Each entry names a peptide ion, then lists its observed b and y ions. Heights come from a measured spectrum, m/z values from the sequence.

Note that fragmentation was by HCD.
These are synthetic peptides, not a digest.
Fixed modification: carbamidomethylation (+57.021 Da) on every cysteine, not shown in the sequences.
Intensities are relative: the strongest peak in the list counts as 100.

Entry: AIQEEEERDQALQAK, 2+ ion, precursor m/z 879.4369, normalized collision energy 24
[
	147.113(45) y1
	185.128(14) b2
	218.150(100) y2
	313.187(32) b3
	346.208(71) y3
	442.230(8) b4
	459.293(49) y4
	530.330(25) y5
	571.272(13) b5
	594.304(8) y10++
	614.776(19) b10++
	650.294(83) b11++
	658.388(71) y6
	658.826(25) y11++
	700.315(13) b6
	706.836(24) b12++
	723.347(16) y12++
	770.866(35) b13++
	773.415(12) y7
	787.376(67) y13++
	806.384(67) b14++
	829.357(17) b7
	843.918(8) y14++
	929.516(26) y8
	985.458(17) b8
	1058.559(14) y9
	1100.485(78) b9
	1187.601(13) y10
	1228.544(42) b10
	1299.581(59) b11
	1316.644(7) y11
	1412.665(100) b12
	1445.687(10) y12
	1540.724(72) b13
	1573.745(11) y13
	1611.761(32) b14
]

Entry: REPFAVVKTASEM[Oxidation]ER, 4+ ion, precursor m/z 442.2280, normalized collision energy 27
[
	175.119(11) y1
	286.151(40) b2
	301.158(5) b5++
	304.162(11) y2
	383.204(71) b3
	389.201(5) y10+++
	451.197(23) y3
	484.229(53) y8++
	494.254(1) y13+++
	530.272(100) b4
	533.763(49) y9++
	550.317(4) b10++
	580.240(8) y4
	583.298(43) y10++
	601.309(81) b5
	618.816(49) y11++
	658.354(4) b12++
	667.272(14) y5
	700.378(12) b6
	738.309(17) y6
	799.446(8) b7
	839.356(45) y7
	967.451(9) y8
]

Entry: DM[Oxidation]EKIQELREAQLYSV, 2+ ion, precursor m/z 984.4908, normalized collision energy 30
[
	118.086(2) y1
	205.118(24) y2
	263.070(37) b2
	368.182(14) y3
	392.112(36) b3
	481.266(6) y4
	520.207(17) b4
	580.292(2) b9++
	604.320(2) y10++
	609.324(5) y5
	633.291(33) b5
	644.814(3) b10++
	680.332(18) b11++
	744.362(100) b12++
	761.350(11) b6
	788.938(11) y13++
	800.904(98) b13++
	809.404(2) y7
	853.460(5) y14++
	882.435(57) b14++
	890.392(8) b7
	925.951(26) b15++
	926.977(11) y15++
	965.505(17) y8
	1003.477(5) b8
	1078.589(20) y9
	1159.578(4) b9
	1207.632(16) y10
	1288.620(2) b10
	1335.690(26) y11
	1359.657(5) b11
	1448.774(9) y12
	1487.716(1) b12
]

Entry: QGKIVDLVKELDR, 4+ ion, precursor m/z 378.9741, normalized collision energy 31
[
	175.119(47) y1
	290.146(19) y2
	314.182(10) b3
	330.687(38) y5++
	380.222(29) y6++
	403.230(43) y3
	427.266(4) b4
	436.764(19) y7++
	462.277(2) y12+++
	494.277(54) y8++
	532.273(100) y4
	543.811(15) y9++
	600.353(9) y10++
	660.367(97) y5
	759.436(29) y6
	872.520(2) y7
	987.547(4) y8
]

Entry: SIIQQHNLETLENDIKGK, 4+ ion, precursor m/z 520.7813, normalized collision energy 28
[
	147.113(3) y1
	201.123(47) b2
	204.134(14) y2
	280.674(1) y5++
	314.207(6) b3
	332.229(12) y3
	337.695(7) y6++
	402.217(6) y7++
	445.313(10) y4
	458.759(11) y8++
	467.759(2) b8++
	504.267(1) y13+++
	509.282(18) y9++
	546.953(3) y14+++
	560.340(9) y5
	573.804(11) y10++
	589.639(11) y15+++
	627.334(100) y16+++
	630.346(4) y11++
	639.346(3) b11++
	665.029(1) y17+++
	674.383(31) y6
	687.367(5) y12++
	755.897(12) y13++
	803.426(42) y7
	819.926(11) y14++
	821.426(3) b7
	874.944(1) b15++
	883.955(6) y15++
	916.510(13) y8
	1017.557(14) y9
	1146.600(3) y10
]

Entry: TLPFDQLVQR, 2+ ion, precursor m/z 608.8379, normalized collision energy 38
[
	175.119(26) y1
	215.139(16) b2
	303.178(13) y2
	402.246(23) y3
	501.772(29) y8++
	515.330(22) y4
	643.389(71) y5
	758.416(100) y6
	905.484(86) y7
	1002.537(82) y8
]

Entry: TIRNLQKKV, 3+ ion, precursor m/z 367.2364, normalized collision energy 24
[
	118.086(10) y1
	186.124(2) b3++
	215.139(8) b2
	243.145(2) b4++
	246.181(18) y2
	251.671(2) y4++
	299.687(6) b5++
	363.716(4) b6++
	371.240(3) b3
	374.276(25) y3
	427.764(2) b7++
	443.285(100) y7++
	485.283(40) b4
	491.811(51) b8++
	499.827(60) y8++
	502.335(16) y4
	598.367(18) b5
	726.426(15) b6
	729.462(1) y6
	854.521(14) b7
]

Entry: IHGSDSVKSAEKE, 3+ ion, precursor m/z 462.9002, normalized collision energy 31
[
	148.060(42) y1
	251.150(68) b2
	276.155(26) y2
	308.172(4) b3
	346.185(18) y6++
	395.204(2) b4
	395.719(2) y7++
	405.198(5) y3
	439.235(19) y8++
	456.233(2) b9++
	476.235(7) y4
	496.748(4) y9++
	510.231(12) b5
	540.264(5) y10++
	556.273(7) b11++
	563.267(47) y5
	568.775(100) y11++
	597.263(16) b6
	620.320(7) b12++
	637.305(42) y12++
	691.362(25) y6
	696.331(16) b7
	790.430(4) y7
	877.463(4) y8
	992.490(2) y9
]

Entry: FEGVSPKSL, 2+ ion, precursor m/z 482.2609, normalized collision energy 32
[
	132.102(6) y1
	219.134(10) y2
	266.160(2) y5++
	277.118(66) b2
	334.140(37) b3
	347.229(22) y3
	433.208(2) b4
	444.282(100) y4
	531.314(61) y5
	630.382(4) y6
	687.404(83) y7
	816.446(20) y8
	832.420(1) b8
]